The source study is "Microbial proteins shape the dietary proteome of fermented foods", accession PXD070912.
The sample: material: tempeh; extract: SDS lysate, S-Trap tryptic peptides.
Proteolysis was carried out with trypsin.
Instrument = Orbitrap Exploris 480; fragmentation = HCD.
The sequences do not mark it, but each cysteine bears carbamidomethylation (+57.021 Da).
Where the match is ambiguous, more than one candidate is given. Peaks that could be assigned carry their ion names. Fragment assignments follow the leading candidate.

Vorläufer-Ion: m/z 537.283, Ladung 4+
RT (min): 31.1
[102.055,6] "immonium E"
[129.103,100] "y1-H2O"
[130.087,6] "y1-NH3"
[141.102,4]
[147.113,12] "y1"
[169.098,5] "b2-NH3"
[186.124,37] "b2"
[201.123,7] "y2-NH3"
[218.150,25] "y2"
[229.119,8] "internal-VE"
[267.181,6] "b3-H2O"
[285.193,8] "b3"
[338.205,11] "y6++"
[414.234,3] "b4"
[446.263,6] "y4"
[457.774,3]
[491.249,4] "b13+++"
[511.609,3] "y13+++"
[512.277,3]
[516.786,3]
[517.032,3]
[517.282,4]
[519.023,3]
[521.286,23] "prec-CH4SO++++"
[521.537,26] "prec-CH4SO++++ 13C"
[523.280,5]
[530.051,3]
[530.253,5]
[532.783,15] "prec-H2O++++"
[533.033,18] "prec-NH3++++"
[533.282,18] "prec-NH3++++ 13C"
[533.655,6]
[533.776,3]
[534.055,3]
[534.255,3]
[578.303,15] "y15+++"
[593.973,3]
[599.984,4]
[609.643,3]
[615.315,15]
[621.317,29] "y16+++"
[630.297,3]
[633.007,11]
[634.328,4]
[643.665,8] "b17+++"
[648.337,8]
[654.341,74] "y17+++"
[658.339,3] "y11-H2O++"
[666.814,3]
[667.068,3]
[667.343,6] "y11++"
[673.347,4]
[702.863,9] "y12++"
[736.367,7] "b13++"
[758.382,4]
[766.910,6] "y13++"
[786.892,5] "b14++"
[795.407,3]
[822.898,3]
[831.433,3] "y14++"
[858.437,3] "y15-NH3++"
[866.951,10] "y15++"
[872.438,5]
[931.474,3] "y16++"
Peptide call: GKVEAEKARPM(+15.99)EETKVEAK
Reliability: 99%
Formula: C90H156N26O32S
Share of listed intensity explained: 81%
Bonds covered: 12 of 18
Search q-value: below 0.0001
Observed mass: 2145.103 Da